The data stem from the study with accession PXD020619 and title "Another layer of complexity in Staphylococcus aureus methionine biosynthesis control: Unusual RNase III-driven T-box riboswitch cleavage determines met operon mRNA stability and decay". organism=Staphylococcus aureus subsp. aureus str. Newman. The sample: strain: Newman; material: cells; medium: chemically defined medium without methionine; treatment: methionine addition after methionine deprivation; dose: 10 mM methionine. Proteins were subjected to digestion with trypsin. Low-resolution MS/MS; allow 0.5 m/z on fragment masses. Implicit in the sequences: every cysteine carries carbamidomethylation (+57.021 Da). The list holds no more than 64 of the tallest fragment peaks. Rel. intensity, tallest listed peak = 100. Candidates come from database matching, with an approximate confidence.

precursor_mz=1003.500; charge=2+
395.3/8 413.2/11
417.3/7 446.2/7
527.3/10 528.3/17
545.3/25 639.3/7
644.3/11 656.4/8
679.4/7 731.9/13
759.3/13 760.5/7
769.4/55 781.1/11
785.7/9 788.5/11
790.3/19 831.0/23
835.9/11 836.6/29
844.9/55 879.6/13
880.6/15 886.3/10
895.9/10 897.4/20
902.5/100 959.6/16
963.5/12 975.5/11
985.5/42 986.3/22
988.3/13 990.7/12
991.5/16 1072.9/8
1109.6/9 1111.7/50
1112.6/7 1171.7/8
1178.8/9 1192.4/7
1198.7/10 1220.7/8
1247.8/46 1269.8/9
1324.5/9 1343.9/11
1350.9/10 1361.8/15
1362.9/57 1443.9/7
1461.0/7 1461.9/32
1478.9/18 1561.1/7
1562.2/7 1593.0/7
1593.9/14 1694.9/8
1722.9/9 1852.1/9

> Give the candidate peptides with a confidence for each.
1) SDDQVVDK(+8)LTQLQDEEK(+8), 0.99

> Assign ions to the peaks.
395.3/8[y(3)-H2O+] 413.2/11[y(3)+]
417.3/7[?] 446.2/7[b(4)+]
527.3/10[b(5)-H2O+] 528.3/17[y(4)+ or b(5)-NH3+]
545.3/25[b(5)+] 639.3/7[y(5)-NH3+]
644.3/11[b(6)+] 656.4/8[y(5)+]
679.4/7[?] 731.9/13[?]
759.3/13[b(7)+] 760.5/7[?]
769.4/55[y(6)+] 781.1/11[y(13)++]
785.7/9[?] 788.5/11[?]
790.3/19[?] 831.0/23[?]
835.9/11[?] 836.6/29[?]
844.9/55[y(14)++] 879.6/13[y(7)-H2O+]
880.6/15[y(7)-NH3+] 886.3/10[?]
895.9/10[?] 897.4/20[y(7)+]
902.5/100[y(15)++] 959.6/16[?]
963.5/12[?] 975.5/11[?]
985.5/42[?] 986.3/22[?]
988.3/13[?] 990.7/12[b(9)-H2O+]
991.5/16[b(9)-NH3+] 1072.9/8[?]
1109.6/9[b(10)+] 1111.7/50[y(9)+]
1112.6/7[y(9)+ M+1] 1171.7/8[?]
1178.8/9[?] 1192.4/7[?]
1198.7/10[?] 1220.7/8[b(11)-NH3+]
1247.8/46[y(10)+] 1269.8/9[?]
1324.5/9[?] 1343.9/11[?]
1350.9/10[b(12)+] 1361.8/15[?]
1362.9/57[y(11)+] 1443.9/7[y(12)-H2O+]
1461.0/7[b(13)-H2O+] 1461.9/32[y(12)+]
1478.9/18[b(13)+] 1561.1/7[y(13)+]
1562.2/7[y(13)+ M+1] 1593.0/7[?]
1593.9/14[b(14)+] 1694.9/8[a(15)+]
1722.9/9[b(15)+] 1852.1/9[?]